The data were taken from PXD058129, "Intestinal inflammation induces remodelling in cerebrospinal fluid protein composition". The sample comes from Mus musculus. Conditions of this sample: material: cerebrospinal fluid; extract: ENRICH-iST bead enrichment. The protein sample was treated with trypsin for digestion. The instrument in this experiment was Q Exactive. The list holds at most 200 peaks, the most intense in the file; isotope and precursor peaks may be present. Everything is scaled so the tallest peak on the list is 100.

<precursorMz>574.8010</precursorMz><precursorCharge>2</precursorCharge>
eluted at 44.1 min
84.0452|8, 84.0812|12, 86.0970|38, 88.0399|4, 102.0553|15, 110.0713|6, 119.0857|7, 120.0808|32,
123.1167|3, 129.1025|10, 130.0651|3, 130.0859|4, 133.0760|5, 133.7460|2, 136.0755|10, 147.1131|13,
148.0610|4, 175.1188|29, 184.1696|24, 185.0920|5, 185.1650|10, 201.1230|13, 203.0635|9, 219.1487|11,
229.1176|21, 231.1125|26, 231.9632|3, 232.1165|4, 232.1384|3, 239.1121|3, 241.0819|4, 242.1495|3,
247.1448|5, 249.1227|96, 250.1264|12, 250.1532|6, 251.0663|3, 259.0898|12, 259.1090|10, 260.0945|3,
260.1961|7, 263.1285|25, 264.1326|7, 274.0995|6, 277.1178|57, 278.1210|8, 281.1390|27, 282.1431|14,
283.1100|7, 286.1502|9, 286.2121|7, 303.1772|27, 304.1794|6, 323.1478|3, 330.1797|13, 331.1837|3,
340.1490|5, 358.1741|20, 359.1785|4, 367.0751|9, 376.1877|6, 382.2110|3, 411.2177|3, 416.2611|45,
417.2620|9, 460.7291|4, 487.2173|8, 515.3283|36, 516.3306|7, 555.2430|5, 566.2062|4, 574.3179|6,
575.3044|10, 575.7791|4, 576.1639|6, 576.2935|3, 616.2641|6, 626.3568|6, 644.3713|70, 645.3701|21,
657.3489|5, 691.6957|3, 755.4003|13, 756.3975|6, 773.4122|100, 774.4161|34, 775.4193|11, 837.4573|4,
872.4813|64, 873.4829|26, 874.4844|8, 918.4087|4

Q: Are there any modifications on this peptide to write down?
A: No reportable modification.

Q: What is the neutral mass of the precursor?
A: The neutral mass is 1147.587 Da, from (m/z − 1.00728) × 2.

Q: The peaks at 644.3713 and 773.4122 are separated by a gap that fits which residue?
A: Subtraction gives 129.0409, which matches the residue mass of glutamate (E) (129.0426).

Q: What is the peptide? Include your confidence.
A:
1) EFVEEVIQR (0.99)

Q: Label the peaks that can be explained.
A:
175.12 y1
303.18 y2
416.26 y3
515.33 y4
644.37 y5
773.41 y6
872.48 y7
277.12 b2
376.19 b3
286.15 y2-17
626.36 y5-18
755.40 y6-18
259.11 b2-18
358.17 b3-18
487.22 b4-18
616.26 b5-18
102.06 a1
249.12 a2
201.12 VE-28 internal
219.15 FV-28 internal
229.12 VE internal
241.08 EE-18 internal
242.15 IQ internal
247.14 FV internal
259.09 EE internal
84.05 Imm-E-18
86.10 Imm-L/I
120.08 Imm-F
250.13 a2 13C
260.09 EE internal 13C
278.12 b2 13C
304.18 y2 13C
359.18 b3-18 13C
417.26 y3 13C
516.33 y4 13C
645.37 y5 13C
756.40 y6-18 13C
774.42 y6 13C
775.42 y6 13C2
873.48 y7 13C
874.48 y7 13C2

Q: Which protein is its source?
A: von Willebrand factor (Vwf, Q8CIZ8), residues 1519 to 1527.

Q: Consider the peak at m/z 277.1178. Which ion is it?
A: Assignment for m/z 277.1178: b2, i.e. the first 2 residues (EF), charge 1+.